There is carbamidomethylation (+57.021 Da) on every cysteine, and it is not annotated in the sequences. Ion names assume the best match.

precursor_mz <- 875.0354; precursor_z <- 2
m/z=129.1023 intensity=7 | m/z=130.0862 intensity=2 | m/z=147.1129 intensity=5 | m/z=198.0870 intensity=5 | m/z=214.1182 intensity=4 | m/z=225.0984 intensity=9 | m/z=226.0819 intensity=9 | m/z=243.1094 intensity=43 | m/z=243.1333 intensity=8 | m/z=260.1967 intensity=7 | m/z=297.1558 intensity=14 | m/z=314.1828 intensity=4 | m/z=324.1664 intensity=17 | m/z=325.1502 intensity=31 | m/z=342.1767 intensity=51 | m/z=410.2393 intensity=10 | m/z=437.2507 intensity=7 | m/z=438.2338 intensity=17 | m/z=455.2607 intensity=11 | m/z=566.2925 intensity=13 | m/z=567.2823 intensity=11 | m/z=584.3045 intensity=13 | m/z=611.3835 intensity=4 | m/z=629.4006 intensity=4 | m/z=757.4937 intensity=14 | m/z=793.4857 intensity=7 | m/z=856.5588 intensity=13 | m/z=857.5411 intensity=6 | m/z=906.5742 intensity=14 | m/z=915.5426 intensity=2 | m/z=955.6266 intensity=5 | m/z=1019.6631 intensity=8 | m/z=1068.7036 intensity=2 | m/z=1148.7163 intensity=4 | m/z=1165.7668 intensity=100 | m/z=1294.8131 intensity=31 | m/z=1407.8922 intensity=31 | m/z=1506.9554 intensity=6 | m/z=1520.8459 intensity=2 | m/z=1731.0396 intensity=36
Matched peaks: y1-H2O at 129.1023; y1-NH3 at 130.0862; y1 at 147.1129; int(NV) at 214.1182; b2-H2O at 225.0984; b2-NH3 at 226.0819; b2 at 243.1094; int(LE) at 243.1333; y2 at 260.1967; a3 at 314.1828; b3-H2O at 324.1664; b3-NH3 at 325.1502; b3 at 342.1767; b4-H2O at 437.2507; b4-NH3 at 438.2338; b4 at 455.2607; b5-H2O at 566.2925; b5-NH3 at 567.2823; b5 at 584.3045; y5 at 629.4006; y6 at 757.4937; y7 at 856.5588; y8 at 955.6266; y9 at 1068.7036; y10 at 1165.7668; y11 at 1294.8131; y12 at 1407.8922; y13 at 1506.9554
Proposed peptide: QNVLEPLVVKQQIIK (very high, 99%)
Modified residues: none; Chemical formula: C80H141N21O22; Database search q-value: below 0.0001; Organism: Nitrososphaera viennensis

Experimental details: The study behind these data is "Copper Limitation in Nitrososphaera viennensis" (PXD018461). Taxon: Nitrososphaera viennensis EN76. Sample details: strain: EN76; material: cells; treatment: copper limitation (TETA chelator); time: 13 days; extract: TRIzol protein extract. The protease used was trypsin. Data were collected on Q Exactive Plus. The software merged each recognised isotope cluster into one peak at charge 1.